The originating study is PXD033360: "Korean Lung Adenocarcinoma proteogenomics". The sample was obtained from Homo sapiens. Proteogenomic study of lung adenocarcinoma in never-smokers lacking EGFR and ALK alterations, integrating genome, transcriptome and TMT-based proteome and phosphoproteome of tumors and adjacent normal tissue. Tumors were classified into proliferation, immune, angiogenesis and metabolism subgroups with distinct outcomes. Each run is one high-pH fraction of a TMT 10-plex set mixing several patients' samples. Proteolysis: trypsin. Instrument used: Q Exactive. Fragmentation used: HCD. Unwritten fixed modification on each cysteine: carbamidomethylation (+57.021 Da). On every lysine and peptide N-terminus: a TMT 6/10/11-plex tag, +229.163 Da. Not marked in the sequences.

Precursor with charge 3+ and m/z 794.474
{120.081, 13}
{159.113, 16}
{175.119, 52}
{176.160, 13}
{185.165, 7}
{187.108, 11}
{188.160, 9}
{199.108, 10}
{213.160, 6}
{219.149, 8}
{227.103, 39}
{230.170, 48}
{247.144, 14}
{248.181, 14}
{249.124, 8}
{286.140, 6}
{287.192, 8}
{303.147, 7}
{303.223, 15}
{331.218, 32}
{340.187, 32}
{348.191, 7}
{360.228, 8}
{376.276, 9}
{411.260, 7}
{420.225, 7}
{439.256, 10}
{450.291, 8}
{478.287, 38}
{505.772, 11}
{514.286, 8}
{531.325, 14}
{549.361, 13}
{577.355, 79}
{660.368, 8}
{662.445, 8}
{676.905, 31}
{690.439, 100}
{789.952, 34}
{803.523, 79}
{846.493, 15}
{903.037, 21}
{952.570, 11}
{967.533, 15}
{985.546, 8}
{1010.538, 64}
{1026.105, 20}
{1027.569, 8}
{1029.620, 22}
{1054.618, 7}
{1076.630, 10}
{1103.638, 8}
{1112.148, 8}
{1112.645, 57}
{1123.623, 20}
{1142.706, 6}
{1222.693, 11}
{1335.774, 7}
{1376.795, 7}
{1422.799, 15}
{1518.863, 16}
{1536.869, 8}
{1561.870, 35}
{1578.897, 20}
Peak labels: 175.119 y1, 531.325 y5, 660.368 y6, 1027.569 y9, 514.286 y9^2, 676.905 y12^2, 1578.897 y14, 789.952 y14^2, 846.493 y15^2, 903.037 y16^2, 952.570 y17^2, 1026.105 y18^2, 331.218 b1, 478.287 b2, 577.355 b3, 690.439 b4, 803.523 b5, 1029.620 b7, 1142.706 b8, 1054.618 b17^2, 1010.538 y9-17, 505.772 y9-17^2, 1123.623 y10-17, 1222.693 y11-17, 1335.774 y12-17, 1561.870 y14-17, 303.223 a1, 450.291 a2, 549.361 a3, 662.445 a4, 159.113 internal SV-28, 185.165 internal VI-28, 187.108 internal SV, 199.108 internal PE-28, 213.160 internal VI, 219.149 internal FV-28, 227.103 internal PE, 247.144 internal FV, 340.187 internal IPE, 360.228 internal FVI, 439.256 internal PELV, 120.081 immonium F, 230.170 tag ion
Interpretation: TFVIIPELVLPNREVASVR 0.99
Modified residues: only the fixed ones
Calculated monoisotopic mass: 2380.4045 Da
Matched intensity: 81%
Bond coverage: 12 of 18
Order taken from the database: P6-E7, V9-L10, P11-R13, V15-S17